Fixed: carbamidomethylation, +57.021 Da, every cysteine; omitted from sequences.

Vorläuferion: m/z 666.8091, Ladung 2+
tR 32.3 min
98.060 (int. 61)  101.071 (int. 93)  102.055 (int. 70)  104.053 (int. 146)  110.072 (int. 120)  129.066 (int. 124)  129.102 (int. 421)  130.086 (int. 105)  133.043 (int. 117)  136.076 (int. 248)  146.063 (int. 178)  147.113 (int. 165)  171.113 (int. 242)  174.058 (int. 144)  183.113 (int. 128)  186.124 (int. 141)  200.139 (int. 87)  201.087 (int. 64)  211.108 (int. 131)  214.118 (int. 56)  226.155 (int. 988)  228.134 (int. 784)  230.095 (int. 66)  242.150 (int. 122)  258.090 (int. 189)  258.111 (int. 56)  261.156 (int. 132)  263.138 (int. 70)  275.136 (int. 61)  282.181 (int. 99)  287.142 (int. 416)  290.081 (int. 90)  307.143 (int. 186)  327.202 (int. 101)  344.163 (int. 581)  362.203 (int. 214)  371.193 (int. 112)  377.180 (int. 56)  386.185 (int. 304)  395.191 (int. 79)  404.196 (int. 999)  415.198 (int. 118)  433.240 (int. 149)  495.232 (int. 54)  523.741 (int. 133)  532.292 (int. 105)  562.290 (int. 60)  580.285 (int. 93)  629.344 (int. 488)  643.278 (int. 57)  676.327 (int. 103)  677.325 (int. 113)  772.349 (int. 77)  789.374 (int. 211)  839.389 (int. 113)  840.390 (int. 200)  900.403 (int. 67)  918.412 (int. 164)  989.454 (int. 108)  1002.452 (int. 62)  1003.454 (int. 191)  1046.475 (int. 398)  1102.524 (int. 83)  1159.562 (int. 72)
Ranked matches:
1. (ac)-MLGAECPKPCK, probability 99%
Modifications: acetylation on the N-terminus
Elemental formula: C55H93N15O17S3
Calculated monoisotopic mass: 1331.6036 Da
Backbone bonds with an ion: 10 of 10
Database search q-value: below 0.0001
Measured neutral mass: 1331.604 Da
Order not fixed by the main ion series: none
Labelled peaks: 101.071 int(GA-CO), 102.055 E immonium, 104.053 M immonium, 129.066 int(GA), 129.102 y1-H2O, 130.086 y1-NH3, 133.043 C(cam) immonium, 146.063 a1, 147.113 y1, 171.113 int(LG), 174.058 b1, 201.087 int(AE), 226.155 int(PK), 230.095 int(CP-CO), 242.150 int(LGA), 258.090 int(CP), 258.111 int(GAE), 287.142 b2, 290.081 int(EC), 307.143 y2, 344.163 b3, 371.193 int(LGAE), 386.185 y3-H2O, 395.191 y6^2, 404.196 y3, 415.198 b4, 495.232 y8^2, 523.741 y9^2, 532.292 y4, 580.285 y10^2, 629.344 y5, 772.349 y6-NH3, 789.374 y6, 900.403 y7-H2O, 918.412 y7, 989.454 y8, 1046.475 y9, 1159.562 y10

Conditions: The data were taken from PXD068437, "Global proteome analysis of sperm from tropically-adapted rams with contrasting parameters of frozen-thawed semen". The sample comes from Ovis aries. Label-free shotgun proteomics of sperm from tropically adapted hair rams classified as high or low semen freezability based on the loss of post-thaw motility. Each ram contributed two pooled sperm samples, from odd- and even-numbered collection days, each run in technical duplicate. The aim was to find proteins linked to sperm cryotolerance. Experimental condition: strain: hair sheep. The digest was prepared with trypsin. Analysis was carried out on Q Exactive Plus.